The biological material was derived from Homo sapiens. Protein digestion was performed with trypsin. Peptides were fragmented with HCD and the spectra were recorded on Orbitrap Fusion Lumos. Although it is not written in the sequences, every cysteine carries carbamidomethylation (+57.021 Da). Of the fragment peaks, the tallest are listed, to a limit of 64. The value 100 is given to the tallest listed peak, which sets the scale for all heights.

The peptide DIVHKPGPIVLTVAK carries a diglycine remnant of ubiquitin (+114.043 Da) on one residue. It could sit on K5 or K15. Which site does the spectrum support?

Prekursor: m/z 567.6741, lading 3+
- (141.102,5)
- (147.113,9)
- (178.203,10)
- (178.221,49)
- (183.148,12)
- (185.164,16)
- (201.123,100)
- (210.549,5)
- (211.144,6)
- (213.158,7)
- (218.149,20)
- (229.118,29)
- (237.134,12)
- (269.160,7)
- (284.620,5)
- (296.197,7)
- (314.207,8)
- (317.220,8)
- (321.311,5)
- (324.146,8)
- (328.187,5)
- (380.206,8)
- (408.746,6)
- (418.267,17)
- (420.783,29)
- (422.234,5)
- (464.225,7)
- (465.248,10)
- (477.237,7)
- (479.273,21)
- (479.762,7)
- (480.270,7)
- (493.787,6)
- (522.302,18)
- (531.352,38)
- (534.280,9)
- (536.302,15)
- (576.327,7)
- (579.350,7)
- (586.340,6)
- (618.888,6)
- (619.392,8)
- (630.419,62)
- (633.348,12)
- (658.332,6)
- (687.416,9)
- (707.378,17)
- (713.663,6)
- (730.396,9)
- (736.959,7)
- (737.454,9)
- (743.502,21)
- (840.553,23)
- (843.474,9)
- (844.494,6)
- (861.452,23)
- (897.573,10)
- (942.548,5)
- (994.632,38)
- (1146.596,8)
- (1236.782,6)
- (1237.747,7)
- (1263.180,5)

Modification at K5 explains y5 at 531.352, y6 at 630.419 and y10 at 994.632; modification at K15 does not. K5 bears the modification, and the peptide is DIVHK(+114.04)PGPIVLTVAK.

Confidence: 99%
Explained peaks:
y1: 147.113
internal PI-CO: 183.148
internal IV-CO: 185.164
a2: 201.123
internal PI: 211.144
internal IV: 213.158
y2: 218.149
b2: 229.118
internal VH: 237.134
internal VLT-H2O: 296.197
internal VLT: 314.207
y3: 317.220
b3: 328.187
internal HK(+114.04): 380.206
y4: 418.267
y8++: 420.783
b7-H2O++: 422.234
b4: 465.248
internal VHK(+114.04): 479.273
b8++: 479.762
y5: 531.352
internal HK(+114.04)PG: 534.280
b9++: 536.302
internal VHK(+114.04)P: 576.327
y11++: 618.888
y11++ isotope: 619.392
y6: 630.419
y12++: 687.416
b5: 707.378
y13++: 736.959
y7: 743.502
y8: 840.553
b7: 861.452
y9: 897.573
y10: 994.632
y11: 1236.782